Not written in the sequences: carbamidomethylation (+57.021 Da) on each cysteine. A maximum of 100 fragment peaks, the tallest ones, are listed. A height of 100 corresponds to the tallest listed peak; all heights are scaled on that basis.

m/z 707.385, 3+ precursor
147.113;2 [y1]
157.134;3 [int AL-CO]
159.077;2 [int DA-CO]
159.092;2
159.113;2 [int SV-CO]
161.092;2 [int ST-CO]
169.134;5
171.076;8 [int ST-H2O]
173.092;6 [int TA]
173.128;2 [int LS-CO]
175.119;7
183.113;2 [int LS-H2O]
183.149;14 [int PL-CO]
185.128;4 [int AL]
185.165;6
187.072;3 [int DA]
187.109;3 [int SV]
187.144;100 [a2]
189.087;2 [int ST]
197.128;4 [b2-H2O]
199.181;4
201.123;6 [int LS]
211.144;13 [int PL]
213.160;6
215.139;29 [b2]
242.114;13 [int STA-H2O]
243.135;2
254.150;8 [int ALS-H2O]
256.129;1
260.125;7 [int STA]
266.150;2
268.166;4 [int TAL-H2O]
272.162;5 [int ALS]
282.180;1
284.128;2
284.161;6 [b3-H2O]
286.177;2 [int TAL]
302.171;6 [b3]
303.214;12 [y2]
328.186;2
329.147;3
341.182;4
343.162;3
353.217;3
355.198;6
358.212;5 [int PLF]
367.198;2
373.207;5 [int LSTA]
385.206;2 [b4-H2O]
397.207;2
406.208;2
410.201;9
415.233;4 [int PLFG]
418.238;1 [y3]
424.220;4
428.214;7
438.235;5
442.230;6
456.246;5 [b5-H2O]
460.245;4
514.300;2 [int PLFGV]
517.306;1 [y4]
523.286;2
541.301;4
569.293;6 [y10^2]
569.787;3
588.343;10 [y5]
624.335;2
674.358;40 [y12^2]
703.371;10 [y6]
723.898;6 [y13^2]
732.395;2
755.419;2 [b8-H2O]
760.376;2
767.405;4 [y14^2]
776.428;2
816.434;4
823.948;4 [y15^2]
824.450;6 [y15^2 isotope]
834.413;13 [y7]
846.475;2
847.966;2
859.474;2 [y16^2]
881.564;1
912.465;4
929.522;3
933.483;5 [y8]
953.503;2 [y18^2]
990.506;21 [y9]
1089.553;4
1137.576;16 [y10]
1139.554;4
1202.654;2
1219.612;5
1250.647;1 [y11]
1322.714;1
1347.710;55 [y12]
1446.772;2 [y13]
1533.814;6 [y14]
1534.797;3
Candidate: TLSTALSVPLFGVMDAVDRK (very strong)
PTMs: none; Chemical formula: C94H158N24O29S; Calculated mass: 2119.1347 Da; Explained intensity: 77%; Species: Myxococcus xanthus; Observed mass: 2119.133 Da

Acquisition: Taxonomy: Myxococcus xanthus DK 1622. Conditions of this sample: strain: DK1622 derivative. Protease: trypsin. Acquisition was done on Q Exactive.